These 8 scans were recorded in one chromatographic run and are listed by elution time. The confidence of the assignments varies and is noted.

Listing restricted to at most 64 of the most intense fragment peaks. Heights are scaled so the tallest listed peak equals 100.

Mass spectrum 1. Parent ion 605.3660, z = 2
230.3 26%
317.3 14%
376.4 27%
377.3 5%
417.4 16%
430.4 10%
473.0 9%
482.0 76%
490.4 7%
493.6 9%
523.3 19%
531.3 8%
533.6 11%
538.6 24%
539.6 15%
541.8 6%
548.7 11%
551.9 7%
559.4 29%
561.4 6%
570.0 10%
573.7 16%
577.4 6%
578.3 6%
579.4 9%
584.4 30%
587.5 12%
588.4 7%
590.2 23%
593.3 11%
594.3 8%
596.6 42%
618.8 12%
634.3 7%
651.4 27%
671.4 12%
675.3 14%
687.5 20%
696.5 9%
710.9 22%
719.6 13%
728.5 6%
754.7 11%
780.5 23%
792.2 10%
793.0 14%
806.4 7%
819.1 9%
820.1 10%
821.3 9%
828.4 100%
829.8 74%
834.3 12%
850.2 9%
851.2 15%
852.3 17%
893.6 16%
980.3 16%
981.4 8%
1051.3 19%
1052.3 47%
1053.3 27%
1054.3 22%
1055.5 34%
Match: no reliable match
Precursor neutral mass: 1208.717 Da

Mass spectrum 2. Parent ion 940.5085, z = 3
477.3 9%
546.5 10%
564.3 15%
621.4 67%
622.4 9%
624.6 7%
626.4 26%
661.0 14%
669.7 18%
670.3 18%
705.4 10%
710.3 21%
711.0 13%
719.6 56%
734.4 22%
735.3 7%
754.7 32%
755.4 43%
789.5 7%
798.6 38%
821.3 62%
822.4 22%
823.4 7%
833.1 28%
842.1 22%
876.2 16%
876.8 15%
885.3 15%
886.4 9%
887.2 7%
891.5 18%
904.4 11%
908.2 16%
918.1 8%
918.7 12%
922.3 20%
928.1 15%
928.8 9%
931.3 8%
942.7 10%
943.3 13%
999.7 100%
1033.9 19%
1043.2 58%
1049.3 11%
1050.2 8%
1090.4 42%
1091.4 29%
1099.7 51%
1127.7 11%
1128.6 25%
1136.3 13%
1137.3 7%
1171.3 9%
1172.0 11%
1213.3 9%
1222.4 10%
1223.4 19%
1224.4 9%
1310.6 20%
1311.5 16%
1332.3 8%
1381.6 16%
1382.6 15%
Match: (tmt)-K(tmt)GSSSSVC(cam)SVASSSDISLGSTK(tmt) via the M+1 peak (confidence 90%)
Elemental formula: C108[13C]12H207N28[15N]3O43S
Precursor neutral mass: 2818.504 Da (M+1 peak)
Order not shown by the fragments: K1-V7, C8-S9
Explained peaks: 477.3 -> y2; 564.3 -> y3; 621.4 -> y4; 734.4 -> y5; 821.3 -> y6; 1223.4 -> y10; 1310.6 -> y11; 1381.6 -> y12; 546.5 -> b7 2+; 669.7 -> b9 2+; 719.6 -> b10 2+; 755.4 -> b11 2+; 798.6 -> b12 2+; 842.1 -> b13 2+; 885.3 -> b14 2+; 943.3 -> b15 2+; 999.7 -> b16 2+; 1043.2 -> b17 2+; 1099.7 -> b18 2+; 1222.4 -> b21 2+; 789.5 -> b12-H2O 2+; 1033.9 -> b17-H2O 2+; 1090.4 -> b18-H2O 2+; 626.4 -> b8 2+ or b2-H2O; 622.4 -> y4 isotope; 735.3 -> y5 isotope; 822.4 -> y6 isotope; 1224.4 -> y10 isotope; 1311.5 -> y11 isotope; 1382.6 -> y12 isotope

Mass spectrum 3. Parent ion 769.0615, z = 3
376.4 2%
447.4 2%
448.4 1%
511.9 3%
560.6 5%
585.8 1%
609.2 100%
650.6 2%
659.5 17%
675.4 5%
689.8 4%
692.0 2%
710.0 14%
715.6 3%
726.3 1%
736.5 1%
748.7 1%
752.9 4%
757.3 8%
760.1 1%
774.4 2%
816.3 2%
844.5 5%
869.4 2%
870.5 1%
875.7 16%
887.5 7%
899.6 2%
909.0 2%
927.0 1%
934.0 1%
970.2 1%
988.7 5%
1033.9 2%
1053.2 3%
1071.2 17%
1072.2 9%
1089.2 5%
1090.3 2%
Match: (ac)-SSDASQGVITTPPPPSMPHK(tmt) (confidence 90%)
Elemental formula: C97[13C]4H162N25[15N]O33S
Species: Homo sapiens
Precursor neutral mass: 2304.163 Da
Order not shown by the fragments: S1-Q6, P14-K20
Explained peaks: 511.9 -> y7 2+; 560.6 -> y8 2+; 609.2 -> y9 2+; 659.5 -> y10 2+; 710.0 -> y11 2+; 844.5 -> y14 2+; 675.4 -> b7; 774.4 -> b8; 887.5 -> b9; 988.7 -> b10

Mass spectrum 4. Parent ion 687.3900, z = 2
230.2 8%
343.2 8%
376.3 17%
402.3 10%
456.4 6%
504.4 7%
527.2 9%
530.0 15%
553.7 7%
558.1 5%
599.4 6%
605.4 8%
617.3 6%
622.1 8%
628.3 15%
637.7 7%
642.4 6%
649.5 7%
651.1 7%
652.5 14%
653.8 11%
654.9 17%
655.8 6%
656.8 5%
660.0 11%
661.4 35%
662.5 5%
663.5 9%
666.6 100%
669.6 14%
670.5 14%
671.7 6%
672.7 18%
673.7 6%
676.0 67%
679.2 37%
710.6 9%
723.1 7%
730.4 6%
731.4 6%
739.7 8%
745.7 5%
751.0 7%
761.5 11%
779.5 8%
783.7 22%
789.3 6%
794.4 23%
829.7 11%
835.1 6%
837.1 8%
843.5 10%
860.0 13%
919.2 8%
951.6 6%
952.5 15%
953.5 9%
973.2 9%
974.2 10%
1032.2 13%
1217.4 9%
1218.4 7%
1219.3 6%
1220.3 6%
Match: not identified
Precursor neutral mass: 1372.765 Da

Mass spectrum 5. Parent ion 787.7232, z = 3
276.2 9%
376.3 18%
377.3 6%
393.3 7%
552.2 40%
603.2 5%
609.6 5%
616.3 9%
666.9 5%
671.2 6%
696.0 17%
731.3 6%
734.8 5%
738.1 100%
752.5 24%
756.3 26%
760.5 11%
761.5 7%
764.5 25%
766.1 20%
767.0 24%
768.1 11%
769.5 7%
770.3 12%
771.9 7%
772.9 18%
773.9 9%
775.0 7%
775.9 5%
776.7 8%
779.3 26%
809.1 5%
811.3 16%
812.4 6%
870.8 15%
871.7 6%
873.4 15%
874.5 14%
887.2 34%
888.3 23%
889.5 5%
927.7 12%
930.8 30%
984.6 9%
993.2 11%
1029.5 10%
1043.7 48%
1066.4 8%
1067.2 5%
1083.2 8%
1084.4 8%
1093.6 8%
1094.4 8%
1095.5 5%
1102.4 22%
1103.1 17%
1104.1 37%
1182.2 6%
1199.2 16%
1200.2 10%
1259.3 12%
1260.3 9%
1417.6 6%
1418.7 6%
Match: (tmt)-FMYTDWADK(tmt)ENPETR (confidence 99%)
Elemental formula: C100[13C]8H159N23[15N]2O32S
Precursor neutral mass: 2360.148 Da
Order not shown by the fragments: T4-D5, W6-A7, P12-E13
Explained peaks: 276.2 -> y2; 616.3 -> y5; 1102.4 -> y7; 552.2 -> y7 2+; 609.6 -> y8 2+; 738.1 -> y10 2+; 927.7 -> y13 2+; 993.2 -> y14 2+; 671.2 -> b3; 887.2 -> b5; 1259.3 -> b8; 809.1 -> b9 2+; 873.4 -> b10 2+; 930.8 -> b11 2+; 1043.7 -> b13 2+; 1094.4 -> b14 2+; 888.3 -> b5 isotope; 1260.3 -> b8 isotope

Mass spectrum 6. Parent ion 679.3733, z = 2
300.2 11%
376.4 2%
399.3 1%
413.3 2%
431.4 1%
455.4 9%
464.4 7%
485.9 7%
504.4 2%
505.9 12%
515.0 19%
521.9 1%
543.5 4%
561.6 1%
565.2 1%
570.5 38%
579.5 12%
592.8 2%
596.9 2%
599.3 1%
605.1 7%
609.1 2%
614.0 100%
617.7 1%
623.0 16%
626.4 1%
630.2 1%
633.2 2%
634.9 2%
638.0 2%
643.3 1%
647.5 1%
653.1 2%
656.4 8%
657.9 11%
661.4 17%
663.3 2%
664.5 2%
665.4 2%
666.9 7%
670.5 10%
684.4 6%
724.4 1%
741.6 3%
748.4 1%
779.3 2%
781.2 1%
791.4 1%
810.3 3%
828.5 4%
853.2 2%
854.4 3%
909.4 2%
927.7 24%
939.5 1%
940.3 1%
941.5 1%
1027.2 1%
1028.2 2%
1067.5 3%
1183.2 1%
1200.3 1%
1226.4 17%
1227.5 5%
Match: none found
Precursor neutral mass: 1356.732 Da

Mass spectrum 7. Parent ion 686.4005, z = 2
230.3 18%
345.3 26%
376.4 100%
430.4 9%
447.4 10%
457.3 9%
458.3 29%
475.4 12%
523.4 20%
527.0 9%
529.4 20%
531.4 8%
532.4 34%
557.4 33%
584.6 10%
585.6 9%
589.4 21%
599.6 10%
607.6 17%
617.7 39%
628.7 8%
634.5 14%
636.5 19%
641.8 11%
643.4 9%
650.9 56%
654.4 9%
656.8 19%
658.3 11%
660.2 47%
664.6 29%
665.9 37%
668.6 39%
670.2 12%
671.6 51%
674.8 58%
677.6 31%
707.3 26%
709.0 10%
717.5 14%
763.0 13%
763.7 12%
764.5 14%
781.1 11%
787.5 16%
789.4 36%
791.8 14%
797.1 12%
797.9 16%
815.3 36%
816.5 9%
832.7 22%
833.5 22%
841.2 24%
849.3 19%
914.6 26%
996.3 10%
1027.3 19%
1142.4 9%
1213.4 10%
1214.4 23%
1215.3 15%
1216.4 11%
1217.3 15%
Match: (tmt)-DLVEYFK(tmt) (confidence 40%)
Precursor neutral mass: 1370.786 Da
Explained peaks: 376.4 -> y1; 523.4 -> y2; 815.3 -> y4; 914.6 -> y5; 345.3 -> b1; 458.3 -> b2; 557.4 -> b3; 430.4 -> a2; 529.4 -> a3; 677.6 -> precursor-H2O 2+; 816.5 -> y4 isotope

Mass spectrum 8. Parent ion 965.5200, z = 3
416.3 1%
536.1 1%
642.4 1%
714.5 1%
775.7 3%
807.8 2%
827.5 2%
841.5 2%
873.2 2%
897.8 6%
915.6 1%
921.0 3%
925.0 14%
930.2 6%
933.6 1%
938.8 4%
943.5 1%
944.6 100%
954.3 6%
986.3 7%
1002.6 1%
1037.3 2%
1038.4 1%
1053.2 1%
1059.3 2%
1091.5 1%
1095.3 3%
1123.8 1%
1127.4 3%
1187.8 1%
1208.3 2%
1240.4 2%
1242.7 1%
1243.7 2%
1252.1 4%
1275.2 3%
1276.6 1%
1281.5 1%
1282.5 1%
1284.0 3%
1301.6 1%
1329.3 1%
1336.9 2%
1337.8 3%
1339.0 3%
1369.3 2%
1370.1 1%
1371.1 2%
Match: (tmt)-VQQELSRPGM(ox)LEMLLPGQPEAVAR (confidence 70%); or (tmt)-VQQELSRPGMLEM(ox)LLPGQPEAVAR (confidence 20%)
Species: Homo sapiens
Precursor neutral mass: 2893.538 Da
Explained peaks for the first candidate: 1284.0 -> y23 2+; 873.2 -> b13 2+; 986.3 -> b15 2+; 1127.4 -> b18 2+

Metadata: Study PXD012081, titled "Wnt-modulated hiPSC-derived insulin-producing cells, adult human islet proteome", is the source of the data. Species sampled: Homo sapiens. The protease used was trypsin. MS/MS on Orbitrap Fusion, fragmentation by CID. Low-resolution MS/MS; allow 0.5 m/z on fragment masses.